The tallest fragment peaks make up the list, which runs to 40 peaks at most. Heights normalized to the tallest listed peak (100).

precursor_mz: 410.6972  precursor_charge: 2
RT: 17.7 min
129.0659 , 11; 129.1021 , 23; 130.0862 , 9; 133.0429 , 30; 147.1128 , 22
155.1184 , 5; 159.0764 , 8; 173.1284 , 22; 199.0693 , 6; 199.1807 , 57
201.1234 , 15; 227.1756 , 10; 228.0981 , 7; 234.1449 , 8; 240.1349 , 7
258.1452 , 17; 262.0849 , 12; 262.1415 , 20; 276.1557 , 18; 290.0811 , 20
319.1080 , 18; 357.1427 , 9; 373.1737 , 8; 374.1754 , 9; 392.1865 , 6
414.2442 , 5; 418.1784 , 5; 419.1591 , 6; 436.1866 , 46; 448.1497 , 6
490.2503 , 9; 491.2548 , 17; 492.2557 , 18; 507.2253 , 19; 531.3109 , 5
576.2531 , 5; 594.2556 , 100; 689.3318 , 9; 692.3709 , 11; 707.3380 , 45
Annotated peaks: 147.1128 y1 +K; 234.1449 y2 +S; 531.3109 y5 +LPS; 290.0811 b2 +C[+57.0215]E; 129.1021 y1-18; 130.0862 y1-17; 133.0429 a1; 262.0849 a2
Rank 1: C[+57.0215]ELPSSK
How sure: 60%
Measured neutral mass: 819.380 Da

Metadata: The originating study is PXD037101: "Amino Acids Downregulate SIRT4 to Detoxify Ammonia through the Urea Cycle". Sample from Mus musculus. Experimental condition: material: liver; extract: carbamyl-lysine peptide immunoenrichment. Enzyme used for proteolysis: trypsin. Fragment spectra were generated by HCD and measured on Orbitrap Fusion Lumos.